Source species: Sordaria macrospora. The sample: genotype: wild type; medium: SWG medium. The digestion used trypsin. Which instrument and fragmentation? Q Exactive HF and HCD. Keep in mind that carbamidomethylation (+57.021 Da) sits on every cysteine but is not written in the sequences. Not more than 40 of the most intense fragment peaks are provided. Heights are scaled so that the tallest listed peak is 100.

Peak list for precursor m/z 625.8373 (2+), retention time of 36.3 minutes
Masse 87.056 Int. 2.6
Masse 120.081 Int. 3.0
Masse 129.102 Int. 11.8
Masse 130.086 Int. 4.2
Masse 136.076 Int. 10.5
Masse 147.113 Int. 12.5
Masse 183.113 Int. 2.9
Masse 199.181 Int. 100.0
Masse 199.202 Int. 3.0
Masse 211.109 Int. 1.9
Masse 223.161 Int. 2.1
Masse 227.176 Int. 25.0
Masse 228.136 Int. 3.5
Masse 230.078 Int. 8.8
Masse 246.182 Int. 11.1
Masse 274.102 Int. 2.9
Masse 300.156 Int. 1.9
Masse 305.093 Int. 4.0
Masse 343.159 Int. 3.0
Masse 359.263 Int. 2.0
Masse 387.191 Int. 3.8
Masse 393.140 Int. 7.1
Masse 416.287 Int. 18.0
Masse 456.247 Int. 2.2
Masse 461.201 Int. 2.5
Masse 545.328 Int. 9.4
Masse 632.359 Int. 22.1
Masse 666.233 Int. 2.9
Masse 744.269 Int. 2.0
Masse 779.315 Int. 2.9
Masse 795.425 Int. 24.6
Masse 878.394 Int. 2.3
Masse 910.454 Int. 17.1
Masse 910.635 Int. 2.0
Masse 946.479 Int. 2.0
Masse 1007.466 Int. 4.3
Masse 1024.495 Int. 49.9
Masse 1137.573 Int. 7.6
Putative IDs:
1. LLNDYSEGLVK, confident
PTMs: none
Precursor error: +3.7 ppm
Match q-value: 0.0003
From protein: NADP-dependent oxidoreductase domain-containing protein (SMACR_06811, A0A8S8ZJY3)
Residues: 278-288
Measured neutral mass: 1249.660 Da
Residues whose order the peaks leave open: none
What each peak is: y1 = 147.113; y2 = 246.182; y3 = 359.263; y4 = 416.287; y5 = 545.328; y6 = 632.359; y7 = 795.425; y8 = 910.454; y9 = 1024.495; y10 = 1137.573; b2 = 227.176; b4 = 456.247; y1-H2O = 129.102; y1-NH3 = 130.086; y9-NH3 = 1007.466; a2 = 199.181; int LN = 228.136; int ND = 230.078; int SEG = 274.102; int EGL = 300.156; int LND = 343.159; int SEGL = 387.191; int NDY = 393.140; N immonium = 87.056; Y immonium = 136.076